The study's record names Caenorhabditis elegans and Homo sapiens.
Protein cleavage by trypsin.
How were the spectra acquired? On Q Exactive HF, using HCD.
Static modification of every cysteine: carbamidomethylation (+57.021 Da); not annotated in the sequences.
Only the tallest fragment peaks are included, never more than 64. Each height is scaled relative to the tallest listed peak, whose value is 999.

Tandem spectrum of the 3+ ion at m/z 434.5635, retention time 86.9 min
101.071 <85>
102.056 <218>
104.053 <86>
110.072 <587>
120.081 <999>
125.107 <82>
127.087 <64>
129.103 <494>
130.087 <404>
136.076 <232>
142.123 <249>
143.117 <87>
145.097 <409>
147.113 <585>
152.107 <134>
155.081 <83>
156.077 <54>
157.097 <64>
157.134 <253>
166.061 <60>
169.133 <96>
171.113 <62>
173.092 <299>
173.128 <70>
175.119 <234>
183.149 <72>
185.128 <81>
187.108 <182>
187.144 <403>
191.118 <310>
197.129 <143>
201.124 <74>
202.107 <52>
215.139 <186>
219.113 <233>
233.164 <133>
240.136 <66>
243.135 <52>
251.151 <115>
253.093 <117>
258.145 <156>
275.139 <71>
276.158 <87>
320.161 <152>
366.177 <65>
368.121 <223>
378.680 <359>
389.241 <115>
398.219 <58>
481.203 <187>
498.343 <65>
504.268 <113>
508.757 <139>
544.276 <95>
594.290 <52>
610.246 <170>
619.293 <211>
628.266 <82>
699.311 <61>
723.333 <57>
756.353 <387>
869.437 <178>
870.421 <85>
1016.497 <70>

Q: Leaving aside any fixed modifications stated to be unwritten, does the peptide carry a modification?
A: No, nothing to report.

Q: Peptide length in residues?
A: A total of 11 residues.

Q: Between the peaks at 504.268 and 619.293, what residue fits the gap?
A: The observed gap, 115.025, agrees with the residue mass of aspartate (D), 115.027.

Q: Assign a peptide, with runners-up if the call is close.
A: LTAFLHDDLEK - 99%

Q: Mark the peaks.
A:
imm E: 102.056
imm H: 110.072
imm F: 120.081
y1-H2O: 129.103
y1-NH3: 130.087
internal TA-CO: 145.097
y1: 147.113
internal TA-H2O: 155.081
internal TA: 173.092
a2: 187.144
internal AF-CO: 191.118
b2-H2O: 197.129
b2: 215.139
internal AF: 219.113
internal LE: 243.135
internal LH: 251.151
internal HD: 253.093
y2-H2O: 258.145
y2: 276.158
internal TAF: 320.161
internal LHD: 366.177
internal HDD: 368.121
y6++: 378.680
y3: 389.241
internal FLH: 398.219
internal LHDD: 481.203
y4: 504.268
y8++: 508.757
y9++: 544.276
y5: 619.293
y6: 756.353
y7: 869.437
y8: 1016.497

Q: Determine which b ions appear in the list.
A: b2.

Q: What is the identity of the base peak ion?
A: Peak m/z 120.081 -> imm F: the immonium ion of phenylalanine.

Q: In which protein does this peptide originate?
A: Nuclear cap-binding protein subunit 1 (ncbp-1, O01763, Caenorhabditis elegans), residues 53 to 63.

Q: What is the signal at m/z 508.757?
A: At m/z 508.757: y8++, corresponding to the last 8 residues (FLHDDLEK), charge 2+.